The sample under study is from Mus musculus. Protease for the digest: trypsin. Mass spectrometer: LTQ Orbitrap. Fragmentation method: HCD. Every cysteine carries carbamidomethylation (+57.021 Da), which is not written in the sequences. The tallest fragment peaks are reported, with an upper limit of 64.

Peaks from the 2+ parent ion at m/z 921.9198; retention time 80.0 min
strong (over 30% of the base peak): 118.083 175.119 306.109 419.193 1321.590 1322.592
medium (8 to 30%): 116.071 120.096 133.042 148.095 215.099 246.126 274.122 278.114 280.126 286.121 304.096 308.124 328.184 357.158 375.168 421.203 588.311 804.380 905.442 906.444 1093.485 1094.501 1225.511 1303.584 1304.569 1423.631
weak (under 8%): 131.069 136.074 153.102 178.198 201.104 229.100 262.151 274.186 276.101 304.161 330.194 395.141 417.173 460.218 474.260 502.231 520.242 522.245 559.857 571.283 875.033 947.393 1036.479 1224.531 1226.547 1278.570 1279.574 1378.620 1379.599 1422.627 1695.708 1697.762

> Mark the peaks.
1322.59 y12 M+1; 1321.59 y12; 175.12 y1; 1093.49 y10; 308.12 b2; 588.31 y5; 906.44 y8 M+1; 905.44 y8; 1304.57 y12-17; 120.10 a1; 286.12 int PMG; 421.20 b3; 280.13 a2; 804.38 y7; 375.17 int CLT; 1303.58 y12-18; 133.04 immonium C(cam); 357.16 int CLT-18; 1224.53 y11; 1036.48 y9; 304.16 y2; 474.26 y4; 571.28 y5-17; 1422.63 y13; 522.25 b4

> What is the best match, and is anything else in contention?
[+32.0564]-DCLTPMGMTSENVAER
Confidence: 90%
Close rivals: none

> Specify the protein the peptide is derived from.
3-ketoacyl-CoA thiolase A, peroxisomal (Acaa1a, Q921H8), residues 176 to 191.

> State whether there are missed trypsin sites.
It has none.